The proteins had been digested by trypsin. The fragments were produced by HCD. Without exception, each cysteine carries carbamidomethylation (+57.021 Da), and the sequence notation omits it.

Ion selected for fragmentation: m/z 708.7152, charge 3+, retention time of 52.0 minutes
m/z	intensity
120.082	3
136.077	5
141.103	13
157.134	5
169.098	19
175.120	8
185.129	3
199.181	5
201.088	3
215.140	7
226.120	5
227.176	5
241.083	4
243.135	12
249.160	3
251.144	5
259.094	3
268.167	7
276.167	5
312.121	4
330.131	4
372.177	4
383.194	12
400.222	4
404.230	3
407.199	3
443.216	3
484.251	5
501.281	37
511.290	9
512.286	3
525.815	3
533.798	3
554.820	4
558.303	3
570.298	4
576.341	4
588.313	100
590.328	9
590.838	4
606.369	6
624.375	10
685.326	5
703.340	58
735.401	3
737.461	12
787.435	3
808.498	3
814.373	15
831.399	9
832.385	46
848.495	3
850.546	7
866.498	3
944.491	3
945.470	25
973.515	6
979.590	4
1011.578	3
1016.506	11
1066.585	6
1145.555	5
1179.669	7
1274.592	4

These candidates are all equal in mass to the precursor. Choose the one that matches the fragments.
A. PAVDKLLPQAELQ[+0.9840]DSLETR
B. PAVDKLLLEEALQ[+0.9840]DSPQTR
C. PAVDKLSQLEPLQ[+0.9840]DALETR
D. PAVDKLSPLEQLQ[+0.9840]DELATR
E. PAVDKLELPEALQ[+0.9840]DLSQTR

(B)

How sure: 99%
Ions assigned: 141.103 a2; 157.134 AL-CO internal; 169.098 b2; 175.120 y1; 185.129 AL internal; 199.181 LL-CO internal; 201.088 EA internal; 215.140 LE-CO internal; 226.120 PQ internal; 227.176 LL internal; 241.083 EE-H2O internal; 243.135 LE internal; 251.144 y4 2+; 259.094 EE internal; 268.167 b3; 276.167 y2; 312.121 EEA-H2O internal; 330.131 EEA internal; 372.177 LEE internal; 383.194 b4; 404.230 y3; 443.216 LEEA internal; 484.251 y4-NH3; 501.281 y4; 511.290 b5; 554.820 b10 2+; 570.298 y5-H2O; 588.313 y5; 606.369 b6-H2O; 624.375 b6; 685.326 y6-H2O; 703.340 y6; 737.461 b7; 814.373 y7-H2O; 832.385 y7; 850.546 b8; 945.470 y8; 979.590 b9; 1016.506 y9; 1145.555 y10; 1179.669 b11; 1274.592 y11